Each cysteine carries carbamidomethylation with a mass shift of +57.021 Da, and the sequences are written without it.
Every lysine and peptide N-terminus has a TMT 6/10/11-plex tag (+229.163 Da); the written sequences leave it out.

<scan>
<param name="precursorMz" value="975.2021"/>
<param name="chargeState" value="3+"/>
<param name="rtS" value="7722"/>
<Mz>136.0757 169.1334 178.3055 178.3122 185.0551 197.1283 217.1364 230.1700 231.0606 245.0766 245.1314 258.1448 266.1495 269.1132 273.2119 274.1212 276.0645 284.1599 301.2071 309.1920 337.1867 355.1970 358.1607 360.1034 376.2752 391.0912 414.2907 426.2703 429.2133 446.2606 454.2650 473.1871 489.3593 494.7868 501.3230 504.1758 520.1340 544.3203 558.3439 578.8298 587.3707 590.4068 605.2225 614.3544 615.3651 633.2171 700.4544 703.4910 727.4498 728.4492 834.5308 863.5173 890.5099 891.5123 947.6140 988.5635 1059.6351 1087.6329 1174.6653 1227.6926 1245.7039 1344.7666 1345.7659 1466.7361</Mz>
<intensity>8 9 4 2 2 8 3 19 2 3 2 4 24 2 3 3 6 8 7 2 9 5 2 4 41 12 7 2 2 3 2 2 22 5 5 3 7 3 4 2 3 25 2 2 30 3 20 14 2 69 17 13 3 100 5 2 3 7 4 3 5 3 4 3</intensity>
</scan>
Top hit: ALSGGLYPVSAVLCDDEIMLTIK 99%
Modified residues: only the fixed ones
Calculated mass: 2922.5852 Da
Precursor mass error: -0.2 ppm
Backbone bonds with an ion: 19 of 22
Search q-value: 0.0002
Measured neutral mass: 2922.584 Da
Labelled peaks:
* 136.0757 = imm(Y)
* 169.1334 = int(PV-CO)
* 197.1283 = int(PV)
* 217.1364 = int(IM-CO)
* 230.1700 = intact tag
* 231.0606 = int(DD)
* 245.0766 = int(DE)
* 245.1314 = int(IM)
* 258.1448 = int(LSG)
* 266.1495 = int(PVS-H2O)
* 273.2119 = a1
* 274.1212 = int(LC)
* 276.0645 = int(CD)
* 284.1599 = int(PVS)
* 301.2071 = b1
* 355.1970 = int(PVSA)
* 358.1607 = int(DEI)
* 360.1034 = int(DDE)
* 376.2752 = y1
* 391.0912 = int(CDD)
* 414.2907 = b2
* 454.2650 = int(PVSAV)
* 473.1871 = int(DDEI)
* 489.3593 = y2
* 501.3230 = b3
* 504.1758 = int(LCDD)
* 520.1340 = int(CDDE)
* 558.3439 = b4
* 587.3707 = a5
* 590.4068 = y3
* 615.3651 = b5
* 700.4544 = a6
* 703.4910 = y4
* 728.4492 = b6
* 834.5308 = y5
* 863.5173 = a7
* 891.5123 = b7
* 947.6140 = y6
* 988.5635 = b8
* 1059.6351 = y7-NH3
* 1087.6329 = b9
* 1174.6653 = b10
* 1227.6926 = b11-H2O
* 1245.7039 = b11
* 1344.7666 = b12
* 1345.7659 = b12 iso1
* 1466.7361 = y10

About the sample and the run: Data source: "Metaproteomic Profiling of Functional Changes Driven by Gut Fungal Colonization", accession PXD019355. Sample origin: Mus musculus. Sample conditions: material: jejunal tissue. The peptides result from digestion with trypsin. The mass spectrometer used was Orbitrap Fusion Lumos, with HCD as the fragmentation method.